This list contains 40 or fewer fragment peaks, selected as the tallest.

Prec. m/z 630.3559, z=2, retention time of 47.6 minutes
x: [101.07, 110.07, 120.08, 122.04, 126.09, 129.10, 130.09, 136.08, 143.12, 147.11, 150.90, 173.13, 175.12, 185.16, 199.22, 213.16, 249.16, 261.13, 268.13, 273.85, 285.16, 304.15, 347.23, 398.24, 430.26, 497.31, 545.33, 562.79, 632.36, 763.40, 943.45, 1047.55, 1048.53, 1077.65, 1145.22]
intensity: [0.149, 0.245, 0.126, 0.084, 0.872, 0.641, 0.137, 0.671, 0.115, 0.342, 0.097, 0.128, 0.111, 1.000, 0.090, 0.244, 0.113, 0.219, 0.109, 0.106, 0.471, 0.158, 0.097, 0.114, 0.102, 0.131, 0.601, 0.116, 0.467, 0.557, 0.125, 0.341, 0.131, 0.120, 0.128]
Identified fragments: 147.11 -> y1 +K, 347.23 -> y3 +SL, 545.33 -> y5 +PT, 632.36 -> y6 +S, 763.40 -> y7 +M, 1047.55 -> y9 +NK[Acetyl], 213.16 -> b2 +VI, 497.31 -> b4 +NK[Acetyl], 129.10 -> y1-H2O, 130.09 -> y1-NH3, 430.26 -> y4-H2O, 185.16 -> a2, 285.16 -> internal NK[Acetyl], 126.09 -> imm K(ac)-NH3, 143.12 -> imm K(ac)
Candidates, best first:
- VINK[Acetyl]MSPTSLK - 99%
Calculated monoisotopic mass: 1258.6955 Da; Precursor error: +1.4 ppm; Matched intensity: 66%; Bonds covered: 6 of 10; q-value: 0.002; Organism: Mus musculus; Observed mass: 1258.697 Da; Stretches of unproven order: V1-I2, N3-K4, P7-T8, S9-L10

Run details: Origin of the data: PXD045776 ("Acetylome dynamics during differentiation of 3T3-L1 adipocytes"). Sample source (organism): Mus musculus. Recorded for this sample: strain: 3T3-L1; material: differentiating adipocyte cells; extract: acetyl-lysine peptide immunoaffinity enrichment. Proteolytic enzyme: trypsin. For these measurements the instrument was Q Exactive HF.